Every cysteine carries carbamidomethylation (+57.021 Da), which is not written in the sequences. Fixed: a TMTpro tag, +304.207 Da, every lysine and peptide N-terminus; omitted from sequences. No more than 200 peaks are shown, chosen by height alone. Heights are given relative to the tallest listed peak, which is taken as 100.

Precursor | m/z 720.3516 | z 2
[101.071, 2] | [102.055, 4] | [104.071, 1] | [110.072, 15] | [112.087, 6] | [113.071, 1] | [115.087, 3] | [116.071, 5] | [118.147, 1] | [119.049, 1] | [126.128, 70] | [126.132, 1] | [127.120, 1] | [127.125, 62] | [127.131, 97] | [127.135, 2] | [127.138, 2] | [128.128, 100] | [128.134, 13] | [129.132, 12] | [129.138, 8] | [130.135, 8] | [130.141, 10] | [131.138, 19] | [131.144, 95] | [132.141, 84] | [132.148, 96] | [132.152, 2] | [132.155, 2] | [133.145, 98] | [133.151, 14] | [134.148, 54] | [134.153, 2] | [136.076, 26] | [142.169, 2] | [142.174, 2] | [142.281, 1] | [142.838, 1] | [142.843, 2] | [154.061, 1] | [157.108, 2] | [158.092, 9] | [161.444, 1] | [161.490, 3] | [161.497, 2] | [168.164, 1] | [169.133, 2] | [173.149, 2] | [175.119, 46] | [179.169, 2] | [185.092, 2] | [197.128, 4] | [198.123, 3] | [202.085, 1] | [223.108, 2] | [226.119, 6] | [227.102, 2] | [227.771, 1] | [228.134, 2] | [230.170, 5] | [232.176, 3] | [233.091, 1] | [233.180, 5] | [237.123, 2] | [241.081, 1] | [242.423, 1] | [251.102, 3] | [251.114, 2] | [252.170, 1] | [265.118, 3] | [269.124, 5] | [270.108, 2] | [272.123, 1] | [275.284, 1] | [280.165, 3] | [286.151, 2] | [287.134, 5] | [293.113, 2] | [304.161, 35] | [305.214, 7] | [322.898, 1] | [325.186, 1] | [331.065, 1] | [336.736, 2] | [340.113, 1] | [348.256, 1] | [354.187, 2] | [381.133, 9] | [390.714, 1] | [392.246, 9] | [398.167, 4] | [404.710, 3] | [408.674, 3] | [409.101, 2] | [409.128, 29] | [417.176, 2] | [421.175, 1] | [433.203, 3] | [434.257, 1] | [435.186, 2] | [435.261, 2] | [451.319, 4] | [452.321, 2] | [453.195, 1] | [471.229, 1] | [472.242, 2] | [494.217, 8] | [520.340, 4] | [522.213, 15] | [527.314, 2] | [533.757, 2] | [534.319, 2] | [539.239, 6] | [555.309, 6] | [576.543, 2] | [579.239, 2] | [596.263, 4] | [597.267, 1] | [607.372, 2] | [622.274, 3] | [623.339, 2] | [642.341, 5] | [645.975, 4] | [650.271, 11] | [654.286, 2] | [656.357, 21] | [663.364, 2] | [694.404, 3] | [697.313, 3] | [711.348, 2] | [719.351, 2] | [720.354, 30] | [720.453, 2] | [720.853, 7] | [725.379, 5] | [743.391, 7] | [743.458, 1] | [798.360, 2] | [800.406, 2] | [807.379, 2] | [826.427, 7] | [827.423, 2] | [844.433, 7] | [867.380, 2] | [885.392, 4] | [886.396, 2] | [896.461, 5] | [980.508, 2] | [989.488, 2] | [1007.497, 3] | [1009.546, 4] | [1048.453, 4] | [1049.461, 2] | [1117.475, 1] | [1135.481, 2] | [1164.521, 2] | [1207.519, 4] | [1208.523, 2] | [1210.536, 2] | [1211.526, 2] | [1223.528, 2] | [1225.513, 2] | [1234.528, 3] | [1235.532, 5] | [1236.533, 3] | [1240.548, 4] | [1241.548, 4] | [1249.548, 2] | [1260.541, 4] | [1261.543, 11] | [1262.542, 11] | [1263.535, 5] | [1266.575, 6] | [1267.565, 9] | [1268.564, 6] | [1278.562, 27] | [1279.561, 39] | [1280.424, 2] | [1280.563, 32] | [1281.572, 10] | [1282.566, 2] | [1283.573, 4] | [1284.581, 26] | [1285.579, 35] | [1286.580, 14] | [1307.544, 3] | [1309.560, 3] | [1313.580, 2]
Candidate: SYSTTYEER
Posterior probability: 99%
Modified residues: only the fixed ones
Calculated mass: 1438.6901 Da
Explained intensity: 65%
Backbone bonds with an ion: 8 of 8
Protein match: Neutral amino acid transporter B(0) (SLC1A5, Q15758)
Order not shown by the fragments: none
Fragment annotation:
102.055  imm E
112.087  imm R-NH3
126.128  reporter ion
126.132  reporter ion
127.120  reporter ion
127.125  reporter ion
127.131  reporter ion
127.135  reporter ion
127.138  reporter ion
128.128  reporter ion
128.134  reporter ion
129.132  reporter ion
129.138  reporter ion
130.135  reporter ion
130.141  reporter ion
131.138  reporter ion
131.144  reporter ion
132.141  reporter ion
132.148  reporter ion
132.152  reporter ion
133.145  reporter ion
133.151  reporter ion
134.148  reporter ion
134.153  reporter ion
136.076  imm Y
157.108  y1-H2O+
158.092  y1-NH3+
175.119  y1+
286.151  y2-H2O+
287.134  y2-NH3+
304.161  y2+
305.214  tag ion
392.246  b1+
433.203  y3+
453.195  int YSTT
527.314  a2+
555.309  b2+
579.239  y4-NH3+
596.263  y4+
597.267  y4+ iso1
642.341  b3+
697.313  y5+
711.348  precursor-H2O++
720.354  precursor++
720.853  precursor++ iso1
725.379  b4-H2O+
743.391  b4+
798.360  y6+
826.427  b5-H2O+
827.423  b5-H2O+ iso1
844.433  b5+
867.380  y7-H2O+
885.392  y7+
886.396  y7+ iso1
989.488  b6-H2O+
1007.497  b6+
1048.453  y8+
1049.461  y8+ iso1

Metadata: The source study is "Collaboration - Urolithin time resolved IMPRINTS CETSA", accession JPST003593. Sample origin: Homo sapiens. Time-resolved IMPRINTS-CETSA was used to profile changes in protein thermal stability and abundance in HEK293 cells treated with urolithin. Cells from three biological replicates treated with DMSO or urolithin for 30 min, 2 h, 6 h and 12 h were heated and multiplexed with TMT16 labels, and each multiplex was fractionated before LC-MS. Proteins were digested with trypsin. Fragmentation: HCD; instrument: Q Exactive.